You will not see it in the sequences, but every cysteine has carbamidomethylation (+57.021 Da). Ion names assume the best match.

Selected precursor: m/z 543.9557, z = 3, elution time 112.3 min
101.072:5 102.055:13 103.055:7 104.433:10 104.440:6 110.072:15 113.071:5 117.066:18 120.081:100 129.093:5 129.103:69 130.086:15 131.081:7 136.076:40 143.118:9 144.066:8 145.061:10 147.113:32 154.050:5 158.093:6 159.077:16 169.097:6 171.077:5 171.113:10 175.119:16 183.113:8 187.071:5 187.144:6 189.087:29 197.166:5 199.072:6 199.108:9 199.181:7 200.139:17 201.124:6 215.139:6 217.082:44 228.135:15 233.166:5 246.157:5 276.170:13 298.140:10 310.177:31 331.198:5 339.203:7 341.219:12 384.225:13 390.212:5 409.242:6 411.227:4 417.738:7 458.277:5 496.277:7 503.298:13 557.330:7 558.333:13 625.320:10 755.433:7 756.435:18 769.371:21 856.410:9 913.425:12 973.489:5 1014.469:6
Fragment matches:
- 102.06: E immonium
- 120.08: F immonium
- 129.10: y1-H2O
- 130.09: y1-NH3
- 136.08: Y immonium
- 147.11: y1
- 276.17: b2
- 310.18: y2
- 341.22: internal-NLL
- 390.21: b3
- 409.24: y3
- 496.28: y4
- 503.30: b4
- 625.32: y5
- 756.44: b7-H2O
- 769.37: y7
- 856.41: y8
- 913.43: y9
- 1014.47: y10
Putative peptide: FKNLLTGSGSESVYK - high
Molecular formula: C73H116N18O24; Mass error: +2.6 ppm; Taxon: Bordetella bronchiseptica; Observed mass: 1628.845 Da; Residues the ladder does not order: F1-K2, G9-S10

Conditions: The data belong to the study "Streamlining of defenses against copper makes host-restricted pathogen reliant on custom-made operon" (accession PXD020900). The sample is from Bordetella bronchiseptica. Conditions of this sample: material: cells; medium: Stainer-Scholte medium. Proteins were digested with trypsin. Mass spectrometer used: Q Exactive.